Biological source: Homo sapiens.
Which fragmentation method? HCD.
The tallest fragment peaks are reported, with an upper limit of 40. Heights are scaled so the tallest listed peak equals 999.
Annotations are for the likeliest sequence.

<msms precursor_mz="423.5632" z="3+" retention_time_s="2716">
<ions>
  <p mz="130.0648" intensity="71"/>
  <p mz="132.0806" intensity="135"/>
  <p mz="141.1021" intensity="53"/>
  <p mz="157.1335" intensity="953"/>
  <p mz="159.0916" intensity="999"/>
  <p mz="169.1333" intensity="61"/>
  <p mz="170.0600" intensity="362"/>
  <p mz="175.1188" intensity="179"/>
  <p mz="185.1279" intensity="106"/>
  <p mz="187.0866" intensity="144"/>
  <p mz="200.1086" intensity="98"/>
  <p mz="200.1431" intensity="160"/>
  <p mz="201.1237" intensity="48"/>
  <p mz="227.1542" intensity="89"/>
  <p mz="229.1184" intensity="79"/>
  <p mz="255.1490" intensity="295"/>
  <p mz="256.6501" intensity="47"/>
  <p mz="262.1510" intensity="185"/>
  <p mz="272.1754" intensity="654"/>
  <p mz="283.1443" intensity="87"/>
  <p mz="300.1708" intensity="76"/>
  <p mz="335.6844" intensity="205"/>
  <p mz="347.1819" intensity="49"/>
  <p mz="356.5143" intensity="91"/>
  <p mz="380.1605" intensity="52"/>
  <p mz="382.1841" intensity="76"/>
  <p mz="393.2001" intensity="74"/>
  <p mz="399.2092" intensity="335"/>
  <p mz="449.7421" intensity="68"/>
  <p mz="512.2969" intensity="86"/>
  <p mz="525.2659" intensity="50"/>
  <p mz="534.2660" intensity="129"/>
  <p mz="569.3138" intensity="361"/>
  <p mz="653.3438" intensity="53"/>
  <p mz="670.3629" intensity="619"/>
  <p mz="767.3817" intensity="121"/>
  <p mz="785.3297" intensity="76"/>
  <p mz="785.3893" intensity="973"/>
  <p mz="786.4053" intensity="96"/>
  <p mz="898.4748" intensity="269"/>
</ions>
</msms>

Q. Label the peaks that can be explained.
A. 157.13 a(2); 159.09 Imm-W; 175.12 y(1); 185.13 b(2); 200.11 y(3)++; 201.12 internal ID-CO; 229.12 internal ID; 256.65 y(4)++; 262.15 y(2); 272.18 internal IW-CO; 300.17 internal IW; 335.68 y(6)++; 382.18 y(3)-NH3; 393.20 y(7)++; 399.21 y(3); 449.74 y(8)++; 512.30 y(4); 534.27 y(9)-NH3++; 569.31 y(5); 670.36 y(6); 767.38 y(7)-H2O; 785.39 y(7); 898.47 y(8)

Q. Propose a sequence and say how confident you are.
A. AIWIDTGIHSR - 99%